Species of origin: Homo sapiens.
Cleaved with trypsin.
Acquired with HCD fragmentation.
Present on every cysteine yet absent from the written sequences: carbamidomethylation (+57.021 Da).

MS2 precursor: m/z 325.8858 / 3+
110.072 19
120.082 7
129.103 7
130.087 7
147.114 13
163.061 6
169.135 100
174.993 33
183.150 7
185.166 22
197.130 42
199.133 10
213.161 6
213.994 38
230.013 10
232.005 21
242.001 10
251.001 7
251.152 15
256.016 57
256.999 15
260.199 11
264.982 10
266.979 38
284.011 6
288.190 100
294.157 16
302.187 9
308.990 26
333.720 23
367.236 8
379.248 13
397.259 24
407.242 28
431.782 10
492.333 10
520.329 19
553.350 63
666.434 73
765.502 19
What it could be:
1. LPVLGVHLK (high)
PTMs: none
Molecular formula: C47H82N12O10
Theoretical neutral mass: 974.6277 Da
Precursor error: +8.1 ppm
Share of listed intensity explained: 47%
Cleavages seen: 7 of 8
Measured neutral mass: 974.636 Da
Order not fixed by the main ion series: G5-V6
Assignments:
* 288.190 = y8+++
* 666.434 = y6
* 553.350 = y5
* 407.242 = int(LGVH)
* 397.259 = y3
* 333.720 = y6++
* 765.502 = y7
* 110.072 = H immonium
* 294.157 = int(GVH)
* 147.114 = y1
* 379.248 = y3-H2O
* 260.199 = y2
* 431.782 = y8++
* 199.133 = y3++
* 367.236 = int(PVLG)
* 183.150 = a2
* 129.103 = y1-H2O
* 130.087 = y1-NH3